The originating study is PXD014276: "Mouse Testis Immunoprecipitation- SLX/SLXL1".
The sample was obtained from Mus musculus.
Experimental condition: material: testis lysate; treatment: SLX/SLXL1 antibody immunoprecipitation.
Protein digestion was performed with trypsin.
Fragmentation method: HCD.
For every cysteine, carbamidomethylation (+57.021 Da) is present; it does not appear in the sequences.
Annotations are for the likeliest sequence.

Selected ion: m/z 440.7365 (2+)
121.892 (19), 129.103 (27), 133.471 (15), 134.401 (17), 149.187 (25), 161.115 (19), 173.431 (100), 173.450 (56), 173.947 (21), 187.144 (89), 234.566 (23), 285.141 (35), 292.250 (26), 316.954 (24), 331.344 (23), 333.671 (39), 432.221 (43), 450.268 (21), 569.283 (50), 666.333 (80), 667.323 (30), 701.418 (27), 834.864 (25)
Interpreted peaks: 432.22 -> y3 +EQR, 569.28 -> y4 +H, 285.14 -> y4(2+), 666.33 -> y5 +P, 333.67 -> y5(2+), 187.14 -> a2
Match: TLPHEQR
Confidence in the match: 0.95
Modifications: none
Theoretical neutral mass: 879.4563 Da
Mass error: +2.5 ppm
Matched intensity: 40%
Bonds covered: 3 of 6
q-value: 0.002
Order not shown by the fragments: T1-L2, E5-R7